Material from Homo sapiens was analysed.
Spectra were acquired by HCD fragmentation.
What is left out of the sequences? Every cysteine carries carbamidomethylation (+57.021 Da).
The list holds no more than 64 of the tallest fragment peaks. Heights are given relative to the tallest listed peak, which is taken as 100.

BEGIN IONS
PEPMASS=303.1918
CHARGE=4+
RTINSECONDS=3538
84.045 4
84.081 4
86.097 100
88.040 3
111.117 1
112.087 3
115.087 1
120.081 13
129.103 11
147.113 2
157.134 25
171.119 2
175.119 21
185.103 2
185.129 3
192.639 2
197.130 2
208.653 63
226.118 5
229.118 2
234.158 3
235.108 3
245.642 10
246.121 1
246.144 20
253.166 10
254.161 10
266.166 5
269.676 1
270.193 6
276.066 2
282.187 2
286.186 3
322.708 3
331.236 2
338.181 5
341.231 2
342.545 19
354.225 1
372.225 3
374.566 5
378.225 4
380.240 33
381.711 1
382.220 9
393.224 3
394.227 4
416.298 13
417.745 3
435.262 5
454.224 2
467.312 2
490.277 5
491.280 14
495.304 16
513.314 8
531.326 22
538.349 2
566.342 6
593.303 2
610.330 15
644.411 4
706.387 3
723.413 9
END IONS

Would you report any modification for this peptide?
No modification to report.

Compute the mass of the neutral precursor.
1208.738 Da, which is the difference m/z − 1.00728 multiplied by 4.

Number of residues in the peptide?
10 residues in total.

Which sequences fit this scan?
#1 AIRPQIDLKR	99%

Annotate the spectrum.
84.045 immonium Q-NH3
84.081 immonium K-NH3
86.097 immonium L/I
88.040 immonium D
112.087 immonium R-NH3
157.134 a2
171.119 b3++
175.119 y1
185.129 b2
208.653 y3++
226.118 PQ internal
229.118 ID internal
254.161 RP internal
266.166 y4++
270.193 IR internal
286.186 y2-NH3
322.708 y5++
341.231 b3
342.545 y8+++
378.225 y6-NH3++
380.240 y9+++
382.220 RPQ internal
416.298 y3
435.262 y7++
495.304 IRPQ internal
513.314 y8++
531.326 y4
538.349 a5
566.342 b5
644.411 y5

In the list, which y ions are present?
y1, y3, y4, y5, y7, y8 and y9.

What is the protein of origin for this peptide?
DNA-dependent protein kinase catalytic subunit (PRKDC, P78527), residues 255 to 264.

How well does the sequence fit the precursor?
m/z (calc) = 303.1911; error = +2.3 ppm.

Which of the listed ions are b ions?
b2, b3 and b5.